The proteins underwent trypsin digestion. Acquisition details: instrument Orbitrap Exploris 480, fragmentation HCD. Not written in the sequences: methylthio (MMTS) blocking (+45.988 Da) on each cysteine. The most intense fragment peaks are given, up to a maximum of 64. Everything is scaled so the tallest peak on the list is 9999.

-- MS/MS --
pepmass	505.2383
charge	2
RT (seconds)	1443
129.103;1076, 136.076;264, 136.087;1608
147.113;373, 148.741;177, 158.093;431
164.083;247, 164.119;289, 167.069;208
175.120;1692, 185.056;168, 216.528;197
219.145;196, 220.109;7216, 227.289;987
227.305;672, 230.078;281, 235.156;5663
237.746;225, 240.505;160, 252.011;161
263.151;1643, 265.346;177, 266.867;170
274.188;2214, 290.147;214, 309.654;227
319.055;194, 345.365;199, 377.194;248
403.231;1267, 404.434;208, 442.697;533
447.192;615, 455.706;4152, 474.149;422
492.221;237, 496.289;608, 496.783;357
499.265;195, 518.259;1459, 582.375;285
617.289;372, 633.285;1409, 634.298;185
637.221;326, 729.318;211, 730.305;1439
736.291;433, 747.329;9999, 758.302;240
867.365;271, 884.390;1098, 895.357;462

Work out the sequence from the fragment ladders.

Precursor record: m/z 505.2383 | charge 2+ | neutral mass 1008.462 Da.

y ladder (C-terminus first), start = water + proton (19.018):
y1 175.120: +156.102 = R
y2 274.188: +99.068 = V
y3 403.231: +129.043 = E
y4 518.259: +115.028 = D
y5 633.285: +115.026 = D
y6 747.329: +114.044 = N
y7 884.390: +137.061 = H
Mass difference, last y ion to MH+: 125.08 = V with the terminal +26.02

From the N-terminus, the b series, with one proton (1.007) as its origin:
b2 263.151: +262.144 = perhaps V + Y (order unknown)
b3 377.194: +114.043 = N
b4 492.221: +115.027 = D
b6 736.291: +244.070 = perhaps D + E, or M(+15.99) + P (order unknown)
Gap from the last b ion to MH+ - H2O: 255.17 = perhaps R + V (order unknown)

The peptide assignment is [Delta:H(2)C(2)]-VHNDDEVR, for which the calculated mass is 1008.462 Da.

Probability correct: 90%
Matched peaks: 747.329 y6; 235.156 a2; 274.188 y2; 175.120 y1; 263.151 b2; 518.259 y4; 730.305 y6-NH3; 633.285 y5; 403.231 y3; 884.390 y7; 442.697 y7++; 736.291 b6; 158.093 y1-NH3; 474.149 int(NDDE); 230.078 int(ND); 867.365 y7-NH3; 377.194 b3; 492.221 b4; 729.318 y6-H2O